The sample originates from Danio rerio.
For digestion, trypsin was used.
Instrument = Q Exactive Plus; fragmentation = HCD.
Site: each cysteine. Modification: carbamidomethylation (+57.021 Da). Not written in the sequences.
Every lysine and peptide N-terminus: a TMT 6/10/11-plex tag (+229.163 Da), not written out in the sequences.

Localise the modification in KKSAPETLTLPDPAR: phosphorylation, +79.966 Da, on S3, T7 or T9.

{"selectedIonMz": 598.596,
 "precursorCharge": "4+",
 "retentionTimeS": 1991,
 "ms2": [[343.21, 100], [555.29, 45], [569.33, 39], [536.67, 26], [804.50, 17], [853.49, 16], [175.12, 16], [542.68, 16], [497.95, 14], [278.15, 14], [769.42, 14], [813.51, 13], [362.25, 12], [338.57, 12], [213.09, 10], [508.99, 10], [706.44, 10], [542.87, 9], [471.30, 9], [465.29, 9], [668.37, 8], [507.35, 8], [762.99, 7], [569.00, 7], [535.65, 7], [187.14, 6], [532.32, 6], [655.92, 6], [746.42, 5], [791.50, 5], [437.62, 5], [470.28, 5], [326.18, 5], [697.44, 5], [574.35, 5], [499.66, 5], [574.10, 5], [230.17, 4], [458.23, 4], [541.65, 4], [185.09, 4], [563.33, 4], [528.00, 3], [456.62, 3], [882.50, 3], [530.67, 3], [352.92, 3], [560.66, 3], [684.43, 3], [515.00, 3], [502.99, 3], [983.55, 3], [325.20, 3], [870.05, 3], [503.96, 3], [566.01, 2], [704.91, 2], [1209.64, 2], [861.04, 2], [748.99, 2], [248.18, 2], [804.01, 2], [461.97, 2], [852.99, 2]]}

The signal assigned to b6+++ at 470.28, b6++ at 704.91 and y9 at 983.55 is compatible with S3 and not with T7. With the modification on S3 there is a fit to b6+++ at 470.28, b8+++ at 541.65 and y7 at 769.42; with it on T9 there is not. The residue carrying it is S3: KKS[+79.9663]APETLTLPDPAR.

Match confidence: 0.99
Assigned peaks: 175.12 [y1]; 185.09 [internal-PD-CO]; 213.09 [internal-PD]; 230.17 [tag ion]; 278.15 [y5++]; 325.20 [y3-H2O]; 326.18 [y3-NH3]; 343.21 [y3]; 458.23 [y4]; 470.28 [b6+++]; 503.96 [b7+++]; 507.35 [b3-H3PO4++]; 541.65 [b8+++]; 542.87 [b4-H3PO4++]; 555.29 [y5]; 574.10 [prec-H3PO4++++]; 574.35 [prec-H3PO4++++ 13C]; 655.92 [b6-H3PO4++]; 668.37 [y6]; 704.91 [b6++]; 706.44 [b7-H3PO4++]; 746.42 [b7-H2O++]; 762.99 [b8-H3PO4++]; 769.42 [y7]; 813.51 [b9-H3PO4++]; 853.49 [b9-H2O++]; 870.05 [b10-H3PO4++]; 882.50 [y8]; 983.55 [y9]; 1209.64 [y11]